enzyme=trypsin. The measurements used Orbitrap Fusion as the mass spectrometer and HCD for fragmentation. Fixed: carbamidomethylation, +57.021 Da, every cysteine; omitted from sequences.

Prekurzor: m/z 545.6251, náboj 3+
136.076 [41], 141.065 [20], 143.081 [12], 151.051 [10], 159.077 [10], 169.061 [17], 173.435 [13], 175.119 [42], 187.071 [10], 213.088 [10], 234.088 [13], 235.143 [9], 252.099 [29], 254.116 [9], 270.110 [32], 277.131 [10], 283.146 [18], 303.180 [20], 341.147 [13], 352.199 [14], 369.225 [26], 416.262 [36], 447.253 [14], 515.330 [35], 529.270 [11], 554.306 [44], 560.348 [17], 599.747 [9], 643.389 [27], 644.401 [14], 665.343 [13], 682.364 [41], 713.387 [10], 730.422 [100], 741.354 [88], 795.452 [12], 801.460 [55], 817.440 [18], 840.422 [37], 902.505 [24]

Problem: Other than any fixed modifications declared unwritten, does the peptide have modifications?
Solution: No modifications to list.

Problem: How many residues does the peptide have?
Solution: Number of residues: 15.

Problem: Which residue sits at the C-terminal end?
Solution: That is arginine (R).

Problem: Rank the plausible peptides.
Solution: RPSTSPDVLQGQPPR [99%]

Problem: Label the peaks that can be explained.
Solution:
y_1	175.12
y_3-NH3	352.20
y_3	369.23
b_5	529.27
y_5	554.31
y_6-NH3	665.34
y_6	682.36
b_7	741.35
y_7	795.45
b_8	840.42

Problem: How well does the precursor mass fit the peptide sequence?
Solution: Calc. m/z 545.6251, error -0.1 ppm.

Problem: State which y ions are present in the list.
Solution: y1, y3, y5, y6 and y7.

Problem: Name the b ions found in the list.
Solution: b5, b7 and b8.